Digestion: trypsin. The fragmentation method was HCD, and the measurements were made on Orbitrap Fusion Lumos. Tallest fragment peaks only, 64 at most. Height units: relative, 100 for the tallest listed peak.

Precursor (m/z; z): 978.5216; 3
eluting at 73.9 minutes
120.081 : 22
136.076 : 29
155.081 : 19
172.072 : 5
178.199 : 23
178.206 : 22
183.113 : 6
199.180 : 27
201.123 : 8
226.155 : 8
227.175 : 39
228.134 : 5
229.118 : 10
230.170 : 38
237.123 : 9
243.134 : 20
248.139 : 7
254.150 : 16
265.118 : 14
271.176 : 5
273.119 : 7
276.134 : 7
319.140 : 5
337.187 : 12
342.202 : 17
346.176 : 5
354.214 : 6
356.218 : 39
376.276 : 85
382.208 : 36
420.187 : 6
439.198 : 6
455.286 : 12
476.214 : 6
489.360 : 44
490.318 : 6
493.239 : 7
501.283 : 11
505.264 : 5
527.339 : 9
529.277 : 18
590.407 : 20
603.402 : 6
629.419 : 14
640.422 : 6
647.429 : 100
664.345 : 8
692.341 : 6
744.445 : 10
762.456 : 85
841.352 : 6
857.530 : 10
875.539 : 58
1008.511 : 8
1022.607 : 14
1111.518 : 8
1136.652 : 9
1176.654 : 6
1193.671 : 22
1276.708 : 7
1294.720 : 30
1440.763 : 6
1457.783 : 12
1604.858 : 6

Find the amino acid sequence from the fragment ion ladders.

A precursor at m/z 978.5216 with charge 3+ means a neutral mass of 2932.543 Da.

y-ion series, C-terminus onward, starting at 19.018 (water plus a proton):
y1 376.276: +357.258 = K(+229.16)
y2 489.360: +113.084 = L/I
y3 590.407: +101.047 = T
y4 647.429: +57.022 = G
y5 762.456: +115.027 = D
y6 875.539: +113.083 = L/I
y7 1022.607: +147.068 = F
y8 1136.652: +114.045 = N
y9 1193.671: +57.019 = G
y10 1294.720: +101.049 = T
y11 1457.783: +163.063 = Y
y12 1604.858: +147.075 = F
Going from the last y ion to the whole peptide (MH+): 1328.69 = a gap that this step does not resolve

The b-ion series, read from the N-terminus, with a start of 1.007 (one proton):
b2 227.175: +226.168 = tentatively L/I + L/I
b3 356.218: +129.043 = E
b4 455.286: +99.068 = V

b 455.286 plus y 1604.858 differs from the neutral mass plus two protons by 874.41 = a gap that this step does not resolve

The steps fix {226.168}EV{874.41}FYTGNFLDGTLK(tmt), where a mass stands for residues that they leave open. Each L may be isoleucine.

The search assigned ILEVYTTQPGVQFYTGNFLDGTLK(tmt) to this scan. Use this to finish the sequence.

226.168: IL, 226.168 by calculation
874.41: YTTQPGVQ, 874.418 by calculation
Peptide mass: 2932.543 Da (calculated).

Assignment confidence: confident, 99%
Fragment annotation: 647.43: y4, 762.46: y5, 376.28: y1, 875.54: y6, 489.36: y2, 356.22: b3, 227.18: b2, 230.17: tag ion, 382.21: internal QPGV, 1294.72: y10, 136.08: imm Y, 199.18: a2, 120.08: imm F, 1193.67: y9, 590.41: y3, 243.13: internal LE, 155.08: internal PG, 529.28: internal PGVQF, 342.20: internal LEV, 254.15: internal PGV, 629.42: y4-H2O, 1022.61: y7, 265.12: internal YT, 455.29: b4, 1457.78: y11, 857.53: y6-H2O, 744.45: y5-H2O, 229.12: internal EV, 237.12: internal YT-CO, 1136.65: y8, 201.12: internal EV-CO, 273.12: internal TGN, 276.13: internal QF, 248.14: internal QF-CO, 1276.71: y10-H2O, 1440.76: y11-NH3, 439.20: internal QFY, 692.34: internal PGVQFY, 1604.86: y12, 420.19: internal TGNF, 1176.65: y9-NH3, 319.14: internal GNF, 505.26: internal LEVY, 172.07: internal GN, 228.13: internal VQ